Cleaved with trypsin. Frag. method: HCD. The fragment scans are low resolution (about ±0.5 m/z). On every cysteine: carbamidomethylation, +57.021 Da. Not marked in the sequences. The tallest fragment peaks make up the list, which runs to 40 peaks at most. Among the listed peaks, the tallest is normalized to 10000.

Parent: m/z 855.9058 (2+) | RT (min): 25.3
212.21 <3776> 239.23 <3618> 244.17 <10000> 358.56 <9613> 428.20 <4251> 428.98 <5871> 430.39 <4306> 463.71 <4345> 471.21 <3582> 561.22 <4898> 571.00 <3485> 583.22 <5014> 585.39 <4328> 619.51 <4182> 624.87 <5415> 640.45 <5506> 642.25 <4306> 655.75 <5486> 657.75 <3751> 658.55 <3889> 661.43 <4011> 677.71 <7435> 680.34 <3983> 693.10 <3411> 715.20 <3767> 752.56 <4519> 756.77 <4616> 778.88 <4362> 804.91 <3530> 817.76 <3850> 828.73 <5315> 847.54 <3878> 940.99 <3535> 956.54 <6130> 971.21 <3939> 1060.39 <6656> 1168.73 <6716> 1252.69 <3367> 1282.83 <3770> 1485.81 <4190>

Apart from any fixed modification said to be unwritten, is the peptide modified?
Yep: acetylation on the N-terminus.

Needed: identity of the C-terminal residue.
Residue: lysine (K).

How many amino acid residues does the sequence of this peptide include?
The peptide is 15 residues long.

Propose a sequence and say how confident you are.
(+42.01)-TQRPDNTTPDNANPK, probability 99%

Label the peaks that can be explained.
y(2) or a(2) 244.17, b(3) 428.20, y(8)++ 428.98, b(5) 640.45, y(6) 658.55, b(8) 956.54, b(10) 1168.73, b(11) 1282.83

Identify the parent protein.
B-cell receptor associated protein-related protein (DR_0482, Q9RX33), residues 2 to 16.

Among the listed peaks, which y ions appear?
y6 and y8.